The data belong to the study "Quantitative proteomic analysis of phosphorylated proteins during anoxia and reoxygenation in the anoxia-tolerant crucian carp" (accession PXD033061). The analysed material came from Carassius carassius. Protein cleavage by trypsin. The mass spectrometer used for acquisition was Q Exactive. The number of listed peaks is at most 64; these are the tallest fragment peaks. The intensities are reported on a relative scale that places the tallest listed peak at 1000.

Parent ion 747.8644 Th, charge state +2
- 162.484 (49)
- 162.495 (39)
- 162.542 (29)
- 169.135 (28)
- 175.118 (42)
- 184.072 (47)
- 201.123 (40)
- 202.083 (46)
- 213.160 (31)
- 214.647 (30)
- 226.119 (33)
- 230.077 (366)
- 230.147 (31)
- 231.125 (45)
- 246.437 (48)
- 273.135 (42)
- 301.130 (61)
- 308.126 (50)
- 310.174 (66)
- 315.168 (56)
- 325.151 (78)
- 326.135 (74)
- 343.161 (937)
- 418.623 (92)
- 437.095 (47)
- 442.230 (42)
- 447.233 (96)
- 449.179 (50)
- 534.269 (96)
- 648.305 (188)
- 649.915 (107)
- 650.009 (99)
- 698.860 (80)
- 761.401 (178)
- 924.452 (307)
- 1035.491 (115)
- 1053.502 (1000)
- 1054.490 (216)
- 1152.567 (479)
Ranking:
* NDLVEYINSHYK (0.99)
Calculated monoisotopic mass: 1493.7151 Da; Error: -0.5 ppm; Matched intensity: 78%; Backbone bonds with an ion: 9 of 11; From protein: Mitochondrial-processing peptidase subunit beta (uqcrc1, A0A6P6KD48)
Annotation: [(202.083, "a2"), (213.160, "LV internal"), (230.077, "b2"), (273.135, "HY-CO internal"), (301.130, "HY internal"), (310.174, "y2"), (315.168, "a3"), (325.151, "b3-H2O"), (326.135, "b3-NH3"), (343.161, "b3"), (442.230, "b4"), (447.233, "y3"), (534.269, "y4"), (648.305, "y5"), (761.401, "y6"), (924.452, "y7"), (1035.491, "y8-H2O"), (1053.502, "y8"), (1152.567, "y9")]